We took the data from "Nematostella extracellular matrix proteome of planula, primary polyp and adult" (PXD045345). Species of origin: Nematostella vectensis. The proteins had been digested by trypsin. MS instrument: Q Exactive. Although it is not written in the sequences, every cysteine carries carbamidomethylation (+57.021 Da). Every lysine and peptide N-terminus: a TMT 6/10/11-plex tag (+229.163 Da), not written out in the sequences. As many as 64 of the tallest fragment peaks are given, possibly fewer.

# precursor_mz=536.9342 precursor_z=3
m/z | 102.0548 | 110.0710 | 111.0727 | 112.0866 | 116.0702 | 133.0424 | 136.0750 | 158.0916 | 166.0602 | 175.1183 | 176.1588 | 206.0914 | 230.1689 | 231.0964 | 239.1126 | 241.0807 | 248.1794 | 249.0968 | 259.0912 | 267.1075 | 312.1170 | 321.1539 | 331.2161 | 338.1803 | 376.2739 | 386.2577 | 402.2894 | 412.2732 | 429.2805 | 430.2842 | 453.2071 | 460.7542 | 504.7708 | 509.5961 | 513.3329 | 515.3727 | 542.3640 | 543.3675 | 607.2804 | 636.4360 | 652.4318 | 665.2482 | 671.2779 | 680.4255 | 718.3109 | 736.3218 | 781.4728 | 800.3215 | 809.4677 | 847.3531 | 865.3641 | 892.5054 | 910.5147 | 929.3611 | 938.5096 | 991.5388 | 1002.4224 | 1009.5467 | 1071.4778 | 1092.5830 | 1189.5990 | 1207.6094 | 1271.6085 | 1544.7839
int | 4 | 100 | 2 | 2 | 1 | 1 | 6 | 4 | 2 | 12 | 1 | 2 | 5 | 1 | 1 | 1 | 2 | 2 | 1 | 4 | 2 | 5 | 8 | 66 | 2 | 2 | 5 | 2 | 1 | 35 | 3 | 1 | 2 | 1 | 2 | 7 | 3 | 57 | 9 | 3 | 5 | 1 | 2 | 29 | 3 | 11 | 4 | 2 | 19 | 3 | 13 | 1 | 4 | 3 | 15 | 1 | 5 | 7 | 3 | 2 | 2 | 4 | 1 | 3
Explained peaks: 102.05 = Imm-E, 110.07 = Imm-H, 111.07 = Imm-H isotope, 112.09 = Imm-R-NH3, 136.08 = Imm-Y, 158.09 = y1-NH3, 175.12 = y1, 230.17 = whole tag, 231.10 = int(EE-CO), 239.11 = int(HE-CO), 241.08 = int(EE-H2O), 249.10 = int(HE-H2O), 259.09 = int(EE), 267.11 = int(HE), 321.15 = y2-NH3, 331.22 = b1, 338.18 = y2, 402.29 = a2, 412.27 = b2-H2O, 430.28 = b2, 453.21 = y3, 460.75 = b6-H2O++, 515.37 = a3, 543.37 = b3, 607.28 = y5-CH4SO, 652.43 = a4, 671.28 = y5, 680.43 = b4, 736.32 = y6-CH4SO, 781.47 = a5, 800.32 = y6, 809.47 = b5, 865.36 = y7-CH4SO, 910.51 = a6, 929.36 = y7, 938.51 = b6, 991.54 = b7-H2O, 1002.42 = y8-CH4SO, 1009.55 = b7, 1092.58 = b8-CH4SO, 1207.61 = b9-CH4SO, 1271.61 = b9
Leading candidate: TVIHEEAM[Oxidation]DYR (0.99)
PTMs: oxidation on M8; Chemical formula: C66[13C]4H110N17[15N]O23S; Error: -0.5 ppm; Explained intensity: 92%; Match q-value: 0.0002; Protein: Golgi apparatus protein 1 (NEMVEDRAFT_v1g81294, A7RHA9); Position in protein: 879-889; Species: Nematostella vectensis; Observed mass: 1607.781 Da; Order taken from the database: none